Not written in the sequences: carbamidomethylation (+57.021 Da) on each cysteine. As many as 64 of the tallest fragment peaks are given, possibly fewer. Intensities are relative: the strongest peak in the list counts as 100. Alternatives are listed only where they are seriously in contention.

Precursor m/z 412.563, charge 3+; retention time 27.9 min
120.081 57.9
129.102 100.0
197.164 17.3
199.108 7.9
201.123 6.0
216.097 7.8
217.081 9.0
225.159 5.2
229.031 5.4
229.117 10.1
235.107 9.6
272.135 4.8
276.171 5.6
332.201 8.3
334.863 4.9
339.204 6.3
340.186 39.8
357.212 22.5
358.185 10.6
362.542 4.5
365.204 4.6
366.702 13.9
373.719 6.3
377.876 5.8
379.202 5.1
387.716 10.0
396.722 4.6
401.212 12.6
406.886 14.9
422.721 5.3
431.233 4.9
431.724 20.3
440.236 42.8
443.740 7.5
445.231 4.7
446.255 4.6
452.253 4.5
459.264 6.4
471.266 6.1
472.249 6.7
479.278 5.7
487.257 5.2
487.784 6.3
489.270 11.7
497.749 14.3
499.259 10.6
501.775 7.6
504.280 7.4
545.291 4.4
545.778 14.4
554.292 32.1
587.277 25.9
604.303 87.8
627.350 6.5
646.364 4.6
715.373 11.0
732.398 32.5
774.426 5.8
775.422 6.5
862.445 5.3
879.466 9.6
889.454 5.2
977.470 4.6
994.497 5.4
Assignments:
604.303 → y5
732.398 → y6 +K
366.702 → y6++
879.466 → y7 +F
440.236 → y7++
994.497 → y8 +D
497.749 → y8++
554.292 → y9++ +L
357.212 → b3 +KLD
504.280 → b4 +F
452.253 → b7++ +KDR
216.097 → y2-H2O
217.081 → y2-NH3
471.266 → y4-H2O
472.249 → y4-NH3
587.277 → y5-NH3
715.373 → y6-NH3
358.185 → y6-NH3++
862.445 → y7-NH3
431.233 → y7-H2O++
431.724 → y7-NH3++
977.470 → y8-NH3
545.291 → y9-H2O++
545.778 → y9-NH3++
225.159 → b2-NH3
339.204 → b3-H2O
340.186 → b3-NH3
487.257 → b4-NH3
443.740 → b7-NH3++
406.886 → prec-NH3+++
201.123 → int. LD-CO
229.117 → int. LD
272.135 → int. DR
276.171 → int. FK
499.259 → int. DRVQ
120.081 → Imm-F
Possible identities:
* KLDFKDRVQS: 0.99
Modifications: none; Elemental formula: C54H90N16O17; Matched intensity: 67%; Cleavages seen: 6 of 9; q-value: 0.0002; Protein: Microtubule-associated protein tau (MAPT, P10636); Position in protein: 660-669; Order taken from the database: D6-R7, V8-S10

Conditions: Biological source: Homo sapiens. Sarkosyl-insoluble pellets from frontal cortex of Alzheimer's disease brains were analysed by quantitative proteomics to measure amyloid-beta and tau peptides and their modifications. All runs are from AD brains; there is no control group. Experimental condition: material: frontal cortex; clinical group: Alzheimer's disease. Digestion of the proteins employed Lys-N. Which instrument and fragmentation? Orbitrap Eclipse and HCD.